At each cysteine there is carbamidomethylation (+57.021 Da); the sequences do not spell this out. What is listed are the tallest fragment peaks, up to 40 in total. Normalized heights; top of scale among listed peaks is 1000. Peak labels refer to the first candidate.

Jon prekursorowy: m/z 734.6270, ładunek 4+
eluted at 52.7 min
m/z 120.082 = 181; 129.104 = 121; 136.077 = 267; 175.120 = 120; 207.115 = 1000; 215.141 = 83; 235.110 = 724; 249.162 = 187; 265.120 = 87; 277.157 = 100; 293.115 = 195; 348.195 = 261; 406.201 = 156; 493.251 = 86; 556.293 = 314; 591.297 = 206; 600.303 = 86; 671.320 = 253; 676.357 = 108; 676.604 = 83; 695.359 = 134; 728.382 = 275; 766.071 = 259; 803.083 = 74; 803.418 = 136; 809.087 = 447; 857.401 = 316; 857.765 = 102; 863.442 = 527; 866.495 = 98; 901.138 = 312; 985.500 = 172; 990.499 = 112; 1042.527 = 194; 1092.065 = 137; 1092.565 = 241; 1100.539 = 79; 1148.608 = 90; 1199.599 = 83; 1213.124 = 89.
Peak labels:
| m/z | ion |
|---|---|
| 175.120 | y1+ +R |
| 556.293 | y4+ +YFA |
| 671.320 | y5+ +D |
| 857.401 | y6+ +W |
| 985.500 | y7+ +K |
| 493.251 | y7++ |
| 1199.599 | y9+ +VD |
| 600.303 | y9++ |
| 1042.527 | y17++ |
| 695.359 | y17+++ |
| 1092.065 | y18++ +V |
| 728.382 | y18+++ |
| 1148.608 | y19++ +I |
| 766.071 | y19+++ |
| 1213.124 | y20++ +E |
| 809.087 | y20+++ |
| 863.442 | y21+++ +Y |
| 901.138 | y22+++ +L |
| 235.110 | b2+ +SF |
| 348.195 | b3+ +L |
| 591.297 | y9-H2O++ |
| 990.499 | y16-NH3++ |
| 207.115 | a2+ |
| 249.162 | internal LY-CO |
| 265.120 | internal YE-CO |
| 277.157 | internal LY |
| 293.115 | internal YE |
| 406.201 | internal LYE |
| 120.082 | F immonium |
| 136.077 | Y immonium |
| 1092.565 | y18++ M+1 |
Leading candidate: SFLYEIVSNKRNGIDVDKWDYFAR
Certainty: 0.99
Monoisotopic mass: 2934.4664 Da | Mass error: +4.2 ppm | Organism: Homo sapiens | Residues the ladder does not order: S1-F2, S8-D15, V16-D17, Y21-A23

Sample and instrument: The specimen is from Homo sapiens. The protein sample was treated with trypsin for digestion. Frag. method: HCD.